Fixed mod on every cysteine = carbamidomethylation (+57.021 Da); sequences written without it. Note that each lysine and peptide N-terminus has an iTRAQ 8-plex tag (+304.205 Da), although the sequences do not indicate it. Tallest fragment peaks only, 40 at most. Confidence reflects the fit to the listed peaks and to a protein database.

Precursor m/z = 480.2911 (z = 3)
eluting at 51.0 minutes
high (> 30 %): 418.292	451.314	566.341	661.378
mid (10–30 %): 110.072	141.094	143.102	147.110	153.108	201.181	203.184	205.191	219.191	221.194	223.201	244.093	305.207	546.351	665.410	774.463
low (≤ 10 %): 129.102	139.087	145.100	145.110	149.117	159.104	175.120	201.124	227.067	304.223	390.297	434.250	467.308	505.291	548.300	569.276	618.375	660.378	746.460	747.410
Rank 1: LQDLVDK (99%)
Mods: only the fixed ones
Elemental formula: C50[13C]14H111N15[15N]2O19
Bond coverage: 6 of 6
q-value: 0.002
Residues whose order the peaks leave open: none
What each peak is:
661.38,b3
418.29,b1
451.31,y1
566.34,y2
546.35,b2
665.41,y3
774.46,b4
244.09,int(QD)
390.30,a1

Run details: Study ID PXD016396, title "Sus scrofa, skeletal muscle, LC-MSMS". Species sampled: Sus scrofa domesticus. The sample was digested using trypsin. The measurements used Orbitrap Fusion as the mass spectrometer and HCD for fragmentation.